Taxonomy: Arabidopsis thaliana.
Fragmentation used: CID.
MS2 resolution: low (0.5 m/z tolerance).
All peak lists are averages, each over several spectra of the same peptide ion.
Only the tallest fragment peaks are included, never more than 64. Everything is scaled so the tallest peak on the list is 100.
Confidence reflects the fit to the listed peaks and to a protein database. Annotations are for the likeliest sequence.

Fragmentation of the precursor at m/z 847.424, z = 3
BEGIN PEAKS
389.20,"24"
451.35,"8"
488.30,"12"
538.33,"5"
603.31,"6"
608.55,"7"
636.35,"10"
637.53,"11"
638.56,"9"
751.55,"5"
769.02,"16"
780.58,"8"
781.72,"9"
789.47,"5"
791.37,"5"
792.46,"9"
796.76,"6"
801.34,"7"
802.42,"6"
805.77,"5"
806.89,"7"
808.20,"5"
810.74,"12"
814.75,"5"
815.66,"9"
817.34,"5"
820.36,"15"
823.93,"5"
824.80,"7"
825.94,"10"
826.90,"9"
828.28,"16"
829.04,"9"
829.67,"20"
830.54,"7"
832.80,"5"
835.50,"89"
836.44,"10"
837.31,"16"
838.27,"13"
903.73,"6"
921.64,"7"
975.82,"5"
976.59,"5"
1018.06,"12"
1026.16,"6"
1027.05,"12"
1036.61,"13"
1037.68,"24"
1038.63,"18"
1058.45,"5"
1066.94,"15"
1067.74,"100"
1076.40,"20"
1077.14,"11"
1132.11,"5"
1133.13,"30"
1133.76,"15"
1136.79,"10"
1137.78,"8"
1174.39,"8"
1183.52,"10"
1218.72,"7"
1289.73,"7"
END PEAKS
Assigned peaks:
389.20 → y(3)
488.30 → y(4)
769.02 → y(15)++
789.47 → b(5)
801.34 → b(14)-H2O++
810.74 → b(14)++
820.36 → y(7)
825.94 → y(16)++
921.64 → y(8)
1018.06 → b(18)-H2O++
1027.05 → b(18)++
1067.74 → b(19)-H2O++
1076.40 → b(19)++
1133.13 → b(20)++
1183.52 → b(21)++
1218.72 → b(9)
1289.73 → b(10)
Best candidate: (itraq8)-Q(deam)VANATNDVAGDGTTC(cam)ATVLTR
Confidence: more likely than not, 65%
Other contenders: (itraq8)-QVAN(deam)ATNDVAGDGTTC(cam)ATVLTR, less likely, 20%